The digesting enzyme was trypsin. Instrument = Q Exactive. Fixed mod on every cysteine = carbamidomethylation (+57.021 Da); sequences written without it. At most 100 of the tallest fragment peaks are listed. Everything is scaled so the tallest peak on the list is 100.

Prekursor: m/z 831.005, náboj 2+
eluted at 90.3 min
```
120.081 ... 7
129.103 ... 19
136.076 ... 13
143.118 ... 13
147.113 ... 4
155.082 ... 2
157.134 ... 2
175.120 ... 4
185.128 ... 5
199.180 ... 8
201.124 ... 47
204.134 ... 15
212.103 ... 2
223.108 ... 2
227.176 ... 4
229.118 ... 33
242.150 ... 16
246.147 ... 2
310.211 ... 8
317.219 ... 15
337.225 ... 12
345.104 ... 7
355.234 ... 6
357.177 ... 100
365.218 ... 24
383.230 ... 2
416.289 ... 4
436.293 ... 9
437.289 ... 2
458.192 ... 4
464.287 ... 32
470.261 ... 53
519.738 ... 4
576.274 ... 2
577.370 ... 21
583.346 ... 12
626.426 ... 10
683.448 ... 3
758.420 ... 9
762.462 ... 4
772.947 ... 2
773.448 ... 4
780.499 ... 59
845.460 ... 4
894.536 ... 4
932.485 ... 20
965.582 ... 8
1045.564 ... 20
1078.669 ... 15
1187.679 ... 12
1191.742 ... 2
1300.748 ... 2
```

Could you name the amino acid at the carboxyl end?
It is lysine (K).

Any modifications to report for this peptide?
No, there is none to report.

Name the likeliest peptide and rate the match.
DIQLILANPGPLVIGK (prob. 0.99)

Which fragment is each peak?
129.103: y1-H2O
147.113: y1
155.082: PG internal
157.134: LA-CO internal
185.128: LA internal
199.180: LI-CO internal
201.124: a2
204.134: y2
212.103: NP internal
227.176: LI internal
229.118: b2
242.150: IQ internal
310.211: PLV internal
317.219: y3
355.234: IQL internal
357.177: b3
365.218: PGPL internal
416.289: y4
464.287: PGPLV internal
470.261: b4
577.370: PGPLVI internal
583.346: b5
626.426: y6
683.448: y7
780.499: y8
894.536: y9
965.582: y10
1078.669: y11
1191.742: y12